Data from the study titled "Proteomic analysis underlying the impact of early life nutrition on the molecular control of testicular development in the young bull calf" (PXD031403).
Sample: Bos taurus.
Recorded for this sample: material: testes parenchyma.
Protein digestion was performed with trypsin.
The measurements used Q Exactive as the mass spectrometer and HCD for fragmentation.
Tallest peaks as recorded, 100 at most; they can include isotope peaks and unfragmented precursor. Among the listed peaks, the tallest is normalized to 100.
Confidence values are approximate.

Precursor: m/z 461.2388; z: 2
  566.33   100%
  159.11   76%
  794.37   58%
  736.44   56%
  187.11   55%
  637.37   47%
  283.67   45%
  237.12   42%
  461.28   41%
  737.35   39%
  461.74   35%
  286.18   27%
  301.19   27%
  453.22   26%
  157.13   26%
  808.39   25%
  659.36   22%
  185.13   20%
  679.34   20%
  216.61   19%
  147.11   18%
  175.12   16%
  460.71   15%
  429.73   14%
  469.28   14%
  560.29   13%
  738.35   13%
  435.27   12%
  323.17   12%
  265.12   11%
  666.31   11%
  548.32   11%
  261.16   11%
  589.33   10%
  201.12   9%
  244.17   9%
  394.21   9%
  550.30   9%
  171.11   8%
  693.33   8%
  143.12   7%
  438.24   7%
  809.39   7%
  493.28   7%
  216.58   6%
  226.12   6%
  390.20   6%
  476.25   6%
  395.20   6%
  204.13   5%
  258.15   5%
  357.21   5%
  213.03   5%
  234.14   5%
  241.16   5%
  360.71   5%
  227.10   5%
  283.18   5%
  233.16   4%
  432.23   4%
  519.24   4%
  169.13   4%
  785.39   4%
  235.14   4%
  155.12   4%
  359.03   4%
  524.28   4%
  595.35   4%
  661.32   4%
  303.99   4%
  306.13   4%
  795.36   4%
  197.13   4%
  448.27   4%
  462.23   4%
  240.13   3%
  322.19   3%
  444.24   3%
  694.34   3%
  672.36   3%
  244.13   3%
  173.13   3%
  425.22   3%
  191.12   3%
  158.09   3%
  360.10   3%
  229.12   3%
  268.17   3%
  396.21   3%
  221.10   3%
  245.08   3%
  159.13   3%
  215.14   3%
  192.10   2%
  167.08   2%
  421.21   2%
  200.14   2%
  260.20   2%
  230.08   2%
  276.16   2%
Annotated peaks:
* 737.35 = y_6
* 157.13 = a_2
* 808.39 = y_7
* 185.13 = b_2
* 147.11 = y_1
* 738.35 = y_6 isotope
* 666.31 = y_5
* 261.16 = y_2
* 809.39 = y_7 isotope
* 661.32 = b_6
* 244.13 = y_2-NH3
Top candidate: LAAEEFNK (confidence 0.90)
Elemental formula: C41H64N10O14; Calculated mass: 920.4603 Da; Precursor mass error: +2.9 ppm; Explained intensity: 14%; Species: Bos taurus; Neutral mass: 920.463 Da; Order not shown by the fragments: E4-F6
Probably mixed in: SVVAPPGAPK (2+, m/z 461.77): b_2 187.11, y_2 244.17, b_3 286.18, b_4 357.21, y_5 469.28, y_6 566.33, y_7 637.37